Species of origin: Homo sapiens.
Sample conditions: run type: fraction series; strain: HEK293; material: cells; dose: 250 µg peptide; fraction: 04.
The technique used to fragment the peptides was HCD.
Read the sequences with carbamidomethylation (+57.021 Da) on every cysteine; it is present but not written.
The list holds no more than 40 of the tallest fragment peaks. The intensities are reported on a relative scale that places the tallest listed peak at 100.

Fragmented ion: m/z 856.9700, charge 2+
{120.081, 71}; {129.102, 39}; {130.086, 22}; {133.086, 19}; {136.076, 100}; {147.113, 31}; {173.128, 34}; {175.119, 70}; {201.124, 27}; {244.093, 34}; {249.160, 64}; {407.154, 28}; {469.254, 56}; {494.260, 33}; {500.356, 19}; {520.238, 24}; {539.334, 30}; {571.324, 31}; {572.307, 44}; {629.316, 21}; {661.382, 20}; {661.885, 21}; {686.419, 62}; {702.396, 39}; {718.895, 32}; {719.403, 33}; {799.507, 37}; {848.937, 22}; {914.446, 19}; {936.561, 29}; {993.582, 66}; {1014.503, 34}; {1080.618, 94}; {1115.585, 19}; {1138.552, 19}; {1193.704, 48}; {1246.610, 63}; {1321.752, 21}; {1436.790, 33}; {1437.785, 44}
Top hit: YIDGALSGHLGEVLIR
Estimated confidence: near certain, 99%
Formula: C77H125N21O23
Calculated mass: 1711.9257 Da
Mass error: -0.2 ppm
Backbone bonds with an ion: 10 of 15
Protein: Small nuclear ribonucleoprotein F (SNRPF, P62306)
Location: 50-65
Taxon: Homo sapiens
Ions assigned: 136.08 is Y immonium, 173.13 is int. LS-CO, 175.12 is y1, 201.12 is int. LS, 244.09 is int. DGA, 249.16 is a2, 500.36 is y4, 520.24 is b5, 661.38 is y13^2, 661.89 is y13^2 iso1, 686.42 is y6, 718.90 is y14^2, 719.40 is y14^2 iso1, 799.51 is y7, 914.45 is b9, 936.56 is y8, 993.58 is y9, 1080.62 is y10, 1193.70 is y11, 1321.75 is y13, 1436.79 is y14, 1437.79 is y14 iso1